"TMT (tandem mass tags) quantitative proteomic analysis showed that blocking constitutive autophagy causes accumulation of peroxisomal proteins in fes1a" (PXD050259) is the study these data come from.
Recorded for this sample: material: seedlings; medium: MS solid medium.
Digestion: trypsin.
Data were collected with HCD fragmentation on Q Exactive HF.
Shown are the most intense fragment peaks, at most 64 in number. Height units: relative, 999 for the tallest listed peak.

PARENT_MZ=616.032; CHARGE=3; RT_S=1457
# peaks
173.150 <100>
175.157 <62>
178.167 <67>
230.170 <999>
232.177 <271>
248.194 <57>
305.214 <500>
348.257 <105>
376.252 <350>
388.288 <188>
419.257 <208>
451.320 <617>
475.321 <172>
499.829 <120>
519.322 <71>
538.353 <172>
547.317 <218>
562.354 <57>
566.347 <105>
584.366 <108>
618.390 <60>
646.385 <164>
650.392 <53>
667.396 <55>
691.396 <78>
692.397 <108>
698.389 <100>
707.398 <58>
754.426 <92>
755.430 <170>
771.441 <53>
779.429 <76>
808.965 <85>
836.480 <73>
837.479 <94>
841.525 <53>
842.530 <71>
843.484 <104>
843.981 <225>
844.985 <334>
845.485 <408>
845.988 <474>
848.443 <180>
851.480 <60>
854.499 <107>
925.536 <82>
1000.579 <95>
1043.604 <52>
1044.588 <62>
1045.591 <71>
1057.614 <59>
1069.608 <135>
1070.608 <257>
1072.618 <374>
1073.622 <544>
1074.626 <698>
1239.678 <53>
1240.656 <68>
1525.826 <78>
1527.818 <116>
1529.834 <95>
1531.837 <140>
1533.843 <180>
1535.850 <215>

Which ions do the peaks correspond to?
451.320	y1+
566.347	y2+
499.829	y3++
650.392	y6++
419.257	b1+
547.317	b2+
646.385	b3+
848.443	b5+
698.389	b7++
519.322	a2+
618.390	a3+
305.214	tag ion

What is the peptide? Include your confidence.
- (+304.21)-NQVSDK(+304.21)DK(+304.21), 0.99

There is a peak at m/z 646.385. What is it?
The peak at m/z 646.385 is b3+: the first 3 residues (NQV), charge 1+.

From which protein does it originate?
Heat shock 70 kDa protein BIP2 (BIP2, Q39043), residues 582 to 589; the same sequence is also encoded elsewhere (other genes: 1).

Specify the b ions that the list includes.
b1, b2, b3, b5 and b7.